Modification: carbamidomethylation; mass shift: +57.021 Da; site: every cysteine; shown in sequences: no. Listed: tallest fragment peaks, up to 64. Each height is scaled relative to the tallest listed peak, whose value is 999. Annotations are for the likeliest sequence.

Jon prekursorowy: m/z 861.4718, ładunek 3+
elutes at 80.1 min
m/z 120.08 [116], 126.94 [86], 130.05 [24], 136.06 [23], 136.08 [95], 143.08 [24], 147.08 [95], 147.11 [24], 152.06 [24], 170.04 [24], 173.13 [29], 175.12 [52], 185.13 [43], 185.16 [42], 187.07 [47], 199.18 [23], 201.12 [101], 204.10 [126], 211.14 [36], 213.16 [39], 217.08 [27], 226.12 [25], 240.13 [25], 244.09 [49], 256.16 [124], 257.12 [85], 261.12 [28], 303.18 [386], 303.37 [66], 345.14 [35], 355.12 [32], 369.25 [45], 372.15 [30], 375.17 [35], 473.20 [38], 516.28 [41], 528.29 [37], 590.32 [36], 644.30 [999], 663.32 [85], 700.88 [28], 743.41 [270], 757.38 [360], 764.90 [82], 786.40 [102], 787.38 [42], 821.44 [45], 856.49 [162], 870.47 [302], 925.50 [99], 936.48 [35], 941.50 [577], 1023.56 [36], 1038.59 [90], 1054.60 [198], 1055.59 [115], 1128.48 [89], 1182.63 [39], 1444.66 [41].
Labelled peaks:
175.12: y1 +R
303.18: y2 +Q
644.30: y5 +PED
757.38: y6 +L
870.47: y7 +L
941.50: y8 +A
143.08: b2 +AA
256.16: b3 +L
369.25: b4 +I
516.28: b5 +M(+15.99)
743.41: b7 +QV
856.49: b8 +L
1038.59: b10-H2O
173.13: internal LS-CO
185.13: internal AL
185.16: internal VL-CO
201.12: internal LS
211.14: internal LP
213.16: internal VL
217.08: internal TD
244.09: internal DQ
257.12: internal QQ
345.14: internal TDQ
372.15: internal DQQ
375.17: internal M(+15.99)QV
473.20: internal TDQQ
Best candidate: AALIM(+15.99)QVLSLTDQQIALLPEDQR (confidence 0.90)
Chemical formula: C112H192N30O37S; Monoisotopic mass: 2581.3785 Da; Intensity explained: 67%; Bond coverage: 12 of 22; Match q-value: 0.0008; Protein: Cleavage stimulation factor subunit 2 (CSTF2, A0A2B4S0J4); Location: 954-976; Organism: Stylophora pistillata; Order not shown by the fragments: Q6-V7, S9-I15, P19-D21

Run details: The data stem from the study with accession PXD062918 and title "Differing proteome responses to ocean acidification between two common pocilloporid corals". Origin (species): Stylophora pistillata. Tissue lysed in 5% SDS buffer with grinding and sonication, reduced (DTT), alkylated (IAA), ethanol-precipitated, digested with trypsin, C18 SPE desalted; label-free LC-MS/MS on Q Exactive HF (P. damicornis) and Orbitrap Fusion Lumos. Recorded for this sample: material: whole body tissue; treatment: seawater pCO2 ~940 ppm; time: 62 days; medium: seawater at 28 C; method: Q Exactive HF, label-free. The digestion used trypsin. For these spectra the fragmentation method was HCD.